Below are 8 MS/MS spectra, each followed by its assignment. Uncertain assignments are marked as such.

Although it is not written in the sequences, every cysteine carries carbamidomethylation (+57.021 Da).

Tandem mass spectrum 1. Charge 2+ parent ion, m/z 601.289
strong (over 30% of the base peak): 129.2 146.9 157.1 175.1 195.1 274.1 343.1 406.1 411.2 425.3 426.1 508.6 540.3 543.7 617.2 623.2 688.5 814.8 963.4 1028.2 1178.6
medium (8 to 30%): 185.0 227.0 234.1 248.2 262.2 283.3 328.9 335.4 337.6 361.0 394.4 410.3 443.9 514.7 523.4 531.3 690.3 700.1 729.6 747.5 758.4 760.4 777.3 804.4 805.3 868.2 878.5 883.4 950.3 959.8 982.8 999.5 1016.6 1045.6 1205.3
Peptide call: RGPDVHDYSR
Match probability: 0.90
Alternatives: -
Chemical formula: C50H76N18O17
Monoisotopic mass: 1200.5636 Da
Neutral mass: 1200.563 Da
Peak labels:
* 129.2 = a1
* 157.1 = y1-H2O
* 175.1 = y1
* 262.2 = y2
* 283.3 = a3
* 425.3 = y3
* 426.1 = b4
* 540.3 = y4
* 758.4 = y6-H2O
* 760.4 = b7-NH3
* 777.3 = b7
* 999.5 = a9
* 1045.6 = y9

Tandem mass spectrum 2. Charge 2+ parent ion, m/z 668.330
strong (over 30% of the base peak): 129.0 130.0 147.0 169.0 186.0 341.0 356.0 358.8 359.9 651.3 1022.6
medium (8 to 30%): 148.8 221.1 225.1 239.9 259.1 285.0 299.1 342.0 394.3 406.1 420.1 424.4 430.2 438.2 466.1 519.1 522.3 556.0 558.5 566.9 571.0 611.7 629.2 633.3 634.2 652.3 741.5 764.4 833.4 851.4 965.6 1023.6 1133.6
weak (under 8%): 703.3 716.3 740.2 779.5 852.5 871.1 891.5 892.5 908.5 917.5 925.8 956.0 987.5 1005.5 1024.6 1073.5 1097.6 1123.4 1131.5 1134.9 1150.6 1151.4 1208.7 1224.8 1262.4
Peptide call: GQQGNSLEEFVK
Match probability: 0.99
Alternatives: -
Chemical formula: C57H90N16O21
Monoisotopic mass: 1334.6466 Da
Neutral mass: 1334.645 Da
Peak labels:
* 129.0 = y1-H2O
* 147.0 = y1
* 169.0 = b2-NH3
* 186.0 = b2
* 522.3 = y4
* 566.9 = y10-H2O^2
* 633.3 = y5-H2O
* 634.2 = y5-NH3
* 651.3 = y5
* 652.3 = y5 M+1
* 764.4 = y6
* 833.4 = y7-H2O
* 851.4 = y7
* 852.5 = y7 M+1
* 965.6 = y8
* 1005.5 = y9-NH3
* 1022.6 = y9
* 1023.6 = y9 M+1
* 1073.5 = b10-NH3
* 1133.6 = y10-NH3
* 1150.6 = y10

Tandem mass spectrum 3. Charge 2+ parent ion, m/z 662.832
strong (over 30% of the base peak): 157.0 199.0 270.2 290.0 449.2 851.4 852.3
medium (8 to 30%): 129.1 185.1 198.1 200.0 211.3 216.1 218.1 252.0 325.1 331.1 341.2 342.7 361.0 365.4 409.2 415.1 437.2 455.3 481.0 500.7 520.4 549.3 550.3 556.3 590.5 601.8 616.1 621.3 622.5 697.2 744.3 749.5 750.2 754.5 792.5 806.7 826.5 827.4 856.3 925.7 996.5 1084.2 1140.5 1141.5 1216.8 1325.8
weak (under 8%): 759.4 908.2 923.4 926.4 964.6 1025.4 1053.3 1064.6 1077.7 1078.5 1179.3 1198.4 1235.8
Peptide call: ALGSAVEFTCAAK
Match probability: 0.98
Alternatives: -
Chemical formula: C57H93N15O19S
Monoisotopic mass: 1323.6493 Da
Neutral mass: 1323.649 Da
Peak labels:
* 129.1 = y1-H2O
* 157.0 = a2
* 185.1 = b2
* 218.1 = y2
* 449.2 = y4
* 550.3 = y5
* 697.2 = y6
* 826.5 = y7
* 996.5 = y9
* 1140.5 = y11

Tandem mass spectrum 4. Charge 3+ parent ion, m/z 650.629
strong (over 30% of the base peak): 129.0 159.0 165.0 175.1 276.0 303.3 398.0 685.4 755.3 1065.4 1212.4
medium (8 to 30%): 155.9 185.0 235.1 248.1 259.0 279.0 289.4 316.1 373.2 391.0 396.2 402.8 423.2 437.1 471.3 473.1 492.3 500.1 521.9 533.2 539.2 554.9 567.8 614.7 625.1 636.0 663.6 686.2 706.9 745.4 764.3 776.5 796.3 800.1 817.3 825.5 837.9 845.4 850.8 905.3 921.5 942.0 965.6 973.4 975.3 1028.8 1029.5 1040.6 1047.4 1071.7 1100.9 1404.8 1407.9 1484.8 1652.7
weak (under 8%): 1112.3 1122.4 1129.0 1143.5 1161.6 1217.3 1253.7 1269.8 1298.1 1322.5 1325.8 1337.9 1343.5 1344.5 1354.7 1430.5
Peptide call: FQFPSMFGGHEGSTHAGR
Match probability: 0.99
Alternatives: -
Chemical formula: C86H120N26O25S
Monoisotopic mass: 1948.8639 Da
Neutral mass: 1948.865 Da
Peak labels:
* 175.1 = y1
* 248.1 = a2
* 259.0 = b2-NH3
* 276.0 = b2
* 303.3 = y3
* 423.2 = b3
* 500.1 = b9^2
* 533.2 = y11^2
* 685.4 = y7
* 686.2 = y7 M+1
* 706.9 = y14-H2O^2
* 764.3 = y15^2
* 796.3 = y8-H2O
* 837.9 = y16^2
* 1065.4 = y11
* 1212.4 = y12
* 1322.5 = b12
* 1343.5 = y13
* 1344.5 = y13 M+1
* 1430.5 = y14

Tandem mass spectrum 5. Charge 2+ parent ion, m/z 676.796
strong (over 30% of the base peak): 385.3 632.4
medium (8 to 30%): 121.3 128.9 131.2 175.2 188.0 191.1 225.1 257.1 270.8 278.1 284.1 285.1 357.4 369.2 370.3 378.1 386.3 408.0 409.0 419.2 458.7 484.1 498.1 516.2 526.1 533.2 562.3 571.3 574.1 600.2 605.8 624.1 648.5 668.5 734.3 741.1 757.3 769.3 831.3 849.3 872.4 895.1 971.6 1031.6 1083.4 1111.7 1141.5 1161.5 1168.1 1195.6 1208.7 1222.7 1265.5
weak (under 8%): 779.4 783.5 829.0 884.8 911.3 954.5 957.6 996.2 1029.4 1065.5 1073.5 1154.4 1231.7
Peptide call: unknown
Neutral mass: 1351.577 Da

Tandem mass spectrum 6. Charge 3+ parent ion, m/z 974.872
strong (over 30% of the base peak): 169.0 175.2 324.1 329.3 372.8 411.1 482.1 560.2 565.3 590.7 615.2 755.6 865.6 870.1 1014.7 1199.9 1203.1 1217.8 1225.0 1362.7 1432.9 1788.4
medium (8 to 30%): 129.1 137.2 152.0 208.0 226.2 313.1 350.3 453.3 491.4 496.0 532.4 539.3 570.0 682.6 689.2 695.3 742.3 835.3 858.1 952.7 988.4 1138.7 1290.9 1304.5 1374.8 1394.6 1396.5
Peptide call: unknown
Neutral mass: 2921.594 Da

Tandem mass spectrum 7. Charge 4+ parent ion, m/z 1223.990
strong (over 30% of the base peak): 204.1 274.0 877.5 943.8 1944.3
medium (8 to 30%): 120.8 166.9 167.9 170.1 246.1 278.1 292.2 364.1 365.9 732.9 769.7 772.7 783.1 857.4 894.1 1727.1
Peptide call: no confident match
Neutral mass: 4891.931 Da

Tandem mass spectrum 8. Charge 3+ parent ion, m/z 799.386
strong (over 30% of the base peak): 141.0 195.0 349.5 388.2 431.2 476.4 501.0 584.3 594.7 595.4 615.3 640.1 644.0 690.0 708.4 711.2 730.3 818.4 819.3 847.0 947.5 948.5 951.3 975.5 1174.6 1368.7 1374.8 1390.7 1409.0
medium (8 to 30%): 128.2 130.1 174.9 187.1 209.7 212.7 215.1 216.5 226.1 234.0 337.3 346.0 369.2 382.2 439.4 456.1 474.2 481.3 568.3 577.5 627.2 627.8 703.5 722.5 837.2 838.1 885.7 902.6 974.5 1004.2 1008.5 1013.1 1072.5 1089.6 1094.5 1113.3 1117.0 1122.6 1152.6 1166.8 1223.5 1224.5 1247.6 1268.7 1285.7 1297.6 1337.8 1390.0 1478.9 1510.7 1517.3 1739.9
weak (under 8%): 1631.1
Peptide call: HGGLETIENAAENLEANSDKQR
Match probability: 0.98
Alternatives: -
Chemical formula: C97H158N32O39
Monoisotopic mass: 2395.1364 Da
Neutral mass: 2395.136 Da
Peak labels:
* 174.9 = y1
* 195.0 = b2
* 216.5 = y3^2
* 234.0 = b3-H2O
* 337.3 = a4
* 431.2 = y3
* 476.4 = b9^2
* 595.4 = b6
* 708.4 = b7
* 818.4 = y7
* 947.5 = y8
* 951.3 = b9
* 974.5 = b19-H2O^2
* 1174.6 = y10
* 1374.8 = y12

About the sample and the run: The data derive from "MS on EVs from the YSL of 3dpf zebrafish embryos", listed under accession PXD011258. Source organism: Danio rerio. Embryos dissociated with collagenase I; exosomes isolated from supernatant by ultracentrifugation; GFP-trap enrichment; nanoLC C18 100 min gradient on Orbitrap Fusion, HCD with ion trap MS2. Enzyme: trypsin. Spectra were acquired by HCD fragmentation; the instrument was LTQ Orbitrap. Low-resolution MS/MS; allow 0.5 m/z on fragment masses.